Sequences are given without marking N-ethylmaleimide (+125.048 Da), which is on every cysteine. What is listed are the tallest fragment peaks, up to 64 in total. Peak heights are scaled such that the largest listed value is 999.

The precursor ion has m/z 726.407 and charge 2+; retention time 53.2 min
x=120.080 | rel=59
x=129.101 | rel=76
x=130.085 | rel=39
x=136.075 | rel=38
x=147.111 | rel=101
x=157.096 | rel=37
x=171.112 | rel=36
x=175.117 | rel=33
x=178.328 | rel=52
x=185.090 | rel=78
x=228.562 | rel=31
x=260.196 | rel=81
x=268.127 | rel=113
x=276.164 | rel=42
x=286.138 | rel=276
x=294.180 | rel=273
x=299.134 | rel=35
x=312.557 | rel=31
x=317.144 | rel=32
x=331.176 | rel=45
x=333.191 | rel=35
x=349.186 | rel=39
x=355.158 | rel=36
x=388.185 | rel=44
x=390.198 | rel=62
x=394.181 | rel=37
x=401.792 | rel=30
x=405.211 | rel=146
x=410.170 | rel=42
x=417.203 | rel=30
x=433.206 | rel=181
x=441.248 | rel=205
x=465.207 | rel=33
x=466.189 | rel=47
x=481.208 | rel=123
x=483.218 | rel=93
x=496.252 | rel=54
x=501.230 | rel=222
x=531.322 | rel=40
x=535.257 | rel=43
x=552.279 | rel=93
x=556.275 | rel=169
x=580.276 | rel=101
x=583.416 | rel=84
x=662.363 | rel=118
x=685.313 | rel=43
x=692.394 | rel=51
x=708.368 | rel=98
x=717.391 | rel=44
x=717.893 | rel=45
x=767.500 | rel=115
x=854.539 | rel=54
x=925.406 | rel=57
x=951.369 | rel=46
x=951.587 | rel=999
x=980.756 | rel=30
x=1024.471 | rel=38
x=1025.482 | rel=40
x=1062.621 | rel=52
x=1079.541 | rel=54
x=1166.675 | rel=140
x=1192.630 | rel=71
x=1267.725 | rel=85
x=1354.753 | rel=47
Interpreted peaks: 147.111 y1, 260.196 y2, 583.416 y5, 767.500 y7, 854.539 y8, 951.587 y9, 1166.675 y11, 1267.725 y12, 1354.753 y13, 185.090 b2, 286.138 b3, 501.230 b5, 685.313 b7, 1079.541 b11, 1192.630 b12, 129.101 y1-H2O, 130.085 y1-NH3, 1062.621 y10-NH3, 531.322 y10-H2O^2, 268.127 b3-H2O, 355.158 b4-H2O, 483.218 b5-H2O, 580.276 b6-H2O, 157.096 a2, 717.391 precursor-H2O^2, 717.893 precursor-NH3^2, 299.134 TSQ-H2O internal, 317.144 TSQ internal
Peptide call: PSTSQPSPSPLILK
ID confidence: near certain
Mods: none | Monoisotopic mass: 1450.8031 Da | Explained intensity: 56% | Cleavages seen: 10 of 13 | Neutral mass: 1450.799 Da | Order not fixed by the main ion series: S4-Q5, P8-S9, P10-L11

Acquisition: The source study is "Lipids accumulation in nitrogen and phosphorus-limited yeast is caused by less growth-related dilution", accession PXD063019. Species in the dataset: Yarrowia lipolytica and Rhodotorula toruloides. Experimental condition: strain: IFO0880; material: cells; method: label-free data-dependent acquisition, Orbitrap Fusion Lumos. The protease used was trypsin. Fragmentation by HCD.